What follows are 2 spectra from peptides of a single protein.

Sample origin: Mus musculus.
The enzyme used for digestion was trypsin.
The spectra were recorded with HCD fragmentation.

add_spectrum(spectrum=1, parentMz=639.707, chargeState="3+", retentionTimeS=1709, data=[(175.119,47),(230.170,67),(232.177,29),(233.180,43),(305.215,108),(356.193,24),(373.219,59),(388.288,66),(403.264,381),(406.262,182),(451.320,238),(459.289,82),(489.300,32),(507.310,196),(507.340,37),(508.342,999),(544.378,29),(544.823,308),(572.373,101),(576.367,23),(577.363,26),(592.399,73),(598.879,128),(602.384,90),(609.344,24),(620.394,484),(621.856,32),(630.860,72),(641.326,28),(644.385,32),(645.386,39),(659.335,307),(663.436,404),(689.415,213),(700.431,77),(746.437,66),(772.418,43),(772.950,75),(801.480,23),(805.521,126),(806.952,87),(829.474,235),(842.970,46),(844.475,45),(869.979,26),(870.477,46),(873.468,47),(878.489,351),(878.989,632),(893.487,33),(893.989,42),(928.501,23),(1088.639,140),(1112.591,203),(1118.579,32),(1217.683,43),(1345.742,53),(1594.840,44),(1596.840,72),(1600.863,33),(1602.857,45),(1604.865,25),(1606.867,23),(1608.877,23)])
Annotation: y1 +R = 175.12, y3 +PT = 373.22, y4 +K(tmtpro) = 805.52, y4(2+) = 403.26, y7 +PAD = 1088.64, y7(2+) = 544.82, y8 +E = 1217.68, y8(2+) = 609.34, y9 +Q = 1345.74, b2 +(tmtpro)-PG = 459.29, b3 +I = 572.37, b4 +Q = 700.43, b5 +E = 829.47, b8 +PAD = 1112.59, b9(2+) +K(tmtpro) = 772.95, y3-NH3 = 356.19, a3 = 544.38, a5 = 801.48, int(DK(tmtpro)P) = 645.39, int(DK(tmtpro)PT) = 746.44, intact tag = 305.22
Proposed peptide: (tmtpro)-PGIQEPADK(tmtpro)PTR (99%)

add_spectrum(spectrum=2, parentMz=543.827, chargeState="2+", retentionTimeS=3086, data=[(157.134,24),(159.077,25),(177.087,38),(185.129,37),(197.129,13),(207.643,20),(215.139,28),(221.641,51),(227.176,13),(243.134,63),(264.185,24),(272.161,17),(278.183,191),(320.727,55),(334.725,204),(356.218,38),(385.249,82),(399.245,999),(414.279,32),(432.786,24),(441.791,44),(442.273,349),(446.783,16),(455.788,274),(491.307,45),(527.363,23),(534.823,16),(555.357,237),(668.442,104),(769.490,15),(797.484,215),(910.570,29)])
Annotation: y2 +AS = 177.09, b1 +(tmtpro)-H = 442.27, b2 +I = 555.36, b3 +L = 668.44, b4 +E = 797.48, b4(2+) = 399.25, b5 +L = 910.57, b5(2+) = 455.79, b6(2+) +A = 491.31, y2-H2O = 159.08, y3-H2O = 272.16, b5-H2O(2+) = 446.78, a1 = 414.28, a2 = 527.36, a4 = 769.49, precursor-H2O(2+) = 534.82, int(LA-CO) = 157.13, int(LA) = 185.13, int(LE-CO) = 215.14, int(IL) = 227.18, int(LE) = 243.13, int(ILE) = 356.22
Proposed peptide: (tmtpro)-HILELAS (99%)

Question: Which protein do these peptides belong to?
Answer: Protein SCAI (Scai, Q8C8N2).

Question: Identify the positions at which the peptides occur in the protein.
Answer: PGIQEPADKPTR (318-329), HILELAS (584-590).

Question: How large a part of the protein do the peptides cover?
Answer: They account for 19 of the protein's 606 residues (3%).